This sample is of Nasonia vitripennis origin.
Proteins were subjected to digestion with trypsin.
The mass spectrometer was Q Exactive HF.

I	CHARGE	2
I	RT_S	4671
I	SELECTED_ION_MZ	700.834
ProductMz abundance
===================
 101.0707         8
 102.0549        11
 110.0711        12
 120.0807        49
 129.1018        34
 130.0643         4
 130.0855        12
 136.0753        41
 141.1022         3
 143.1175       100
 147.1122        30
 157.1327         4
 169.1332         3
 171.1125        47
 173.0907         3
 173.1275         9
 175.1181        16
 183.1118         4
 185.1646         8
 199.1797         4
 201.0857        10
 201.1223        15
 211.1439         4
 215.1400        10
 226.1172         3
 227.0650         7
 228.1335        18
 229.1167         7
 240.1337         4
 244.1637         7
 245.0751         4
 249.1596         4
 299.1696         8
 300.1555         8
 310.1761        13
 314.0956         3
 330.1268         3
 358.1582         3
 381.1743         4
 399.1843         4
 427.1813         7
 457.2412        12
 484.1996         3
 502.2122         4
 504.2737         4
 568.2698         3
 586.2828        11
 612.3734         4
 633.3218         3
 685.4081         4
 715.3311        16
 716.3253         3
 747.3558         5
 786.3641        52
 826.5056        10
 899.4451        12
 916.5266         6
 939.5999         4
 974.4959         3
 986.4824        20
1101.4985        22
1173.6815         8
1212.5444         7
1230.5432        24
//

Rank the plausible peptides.
GIEDSIAEEFYK
Confidence in the match: 99%
Lower-ranked matches: none in contention

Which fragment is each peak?
102.0549 is imm E | 120.0807 is imm F | 129.1018 is y1-H2O | 130.0855 is y1-NH3 | 136.0753 is imm Y | 143.1175 is a2 | 147.1122 is y1 | 171.1125 is b2 | 173.0907 is internal-AE-CO | 173.1275 is internal-SI-CO | 183.1118 is internal-SI-H2O | 201.0857 is internal-AE | 201.1223 is internal-SI | 227.0650 is internal-ED-H2O | 245.0751 is internal-ED | 300.1555 is b3 | 310.1761 is y2 | 330.1268 is internal-AEE | 358.1582 is internal-IED | 457.2412 is y3 | 484.1996 is b5-H2O | 502.2122 is b5 | 568.2698 is y4-H2O | 586.2828 is y4 | 715.3311 is y5 | 786.3641 is y6 | 899.4451 is y7 | 986.4824 is y8 | 1101.4985 is y9 | 1212.5444 is y10-H2O | 1230.5432 is y10